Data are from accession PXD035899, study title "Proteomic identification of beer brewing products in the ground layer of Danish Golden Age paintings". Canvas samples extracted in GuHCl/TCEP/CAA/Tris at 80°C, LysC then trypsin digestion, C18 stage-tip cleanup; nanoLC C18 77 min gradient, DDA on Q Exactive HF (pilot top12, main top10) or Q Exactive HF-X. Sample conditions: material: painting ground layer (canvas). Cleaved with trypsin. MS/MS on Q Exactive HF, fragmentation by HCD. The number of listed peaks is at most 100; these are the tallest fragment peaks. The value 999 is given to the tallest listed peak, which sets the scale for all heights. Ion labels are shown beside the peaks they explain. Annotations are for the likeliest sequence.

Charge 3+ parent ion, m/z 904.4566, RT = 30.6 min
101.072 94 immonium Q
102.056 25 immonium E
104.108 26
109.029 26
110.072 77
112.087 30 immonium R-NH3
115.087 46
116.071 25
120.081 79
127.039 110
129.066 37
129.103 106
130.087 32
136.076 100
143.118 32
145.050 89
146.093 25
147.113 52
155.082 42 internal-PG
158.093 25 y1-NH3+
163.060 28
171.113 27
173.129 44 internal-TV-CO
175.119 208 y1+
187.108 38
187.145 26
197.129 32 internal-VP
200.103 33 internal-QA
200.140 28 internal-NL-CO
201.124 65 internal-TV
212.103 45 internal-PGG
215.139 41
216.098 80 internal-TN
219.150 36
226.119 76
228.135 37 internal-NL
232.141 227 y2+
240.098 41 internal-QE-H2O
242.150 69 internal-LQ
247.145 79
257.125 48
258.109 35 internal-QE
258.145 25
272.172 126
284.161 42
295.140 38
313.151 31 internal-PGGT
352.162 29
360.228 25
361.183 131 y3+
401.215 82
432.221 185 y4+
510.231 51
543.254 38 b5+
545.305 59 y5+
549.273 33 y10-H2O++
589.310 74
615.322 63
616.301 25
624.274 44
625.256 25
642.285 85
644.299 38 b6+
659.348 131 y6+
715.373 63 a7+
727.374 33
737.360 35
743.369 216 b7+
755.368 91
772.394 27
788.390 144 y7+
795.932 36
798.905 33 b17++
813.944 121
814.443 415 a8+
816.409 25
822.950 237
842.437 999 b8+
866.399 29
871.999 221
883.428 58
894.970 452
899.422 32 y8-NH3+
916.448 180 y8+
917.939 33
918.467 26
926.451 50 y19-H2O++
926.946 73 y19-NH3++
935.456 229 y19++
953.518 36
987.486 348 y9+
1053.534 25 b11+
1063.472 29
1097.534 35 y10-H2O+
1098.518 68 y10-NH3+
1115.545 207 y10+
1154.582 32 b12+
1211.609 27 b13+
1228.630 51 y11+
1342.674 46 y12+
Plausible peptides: {"AREGETVVPGGTGGTNLQAQENLAEGR": "99%"}
Calculated mass: 2710.3270 Da
Explained intensity: 59%
Bond coverage: 19 of 26
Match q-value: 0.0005
From protein: Em protein (LOC123181727, Q9ZR70)
Location: 15-41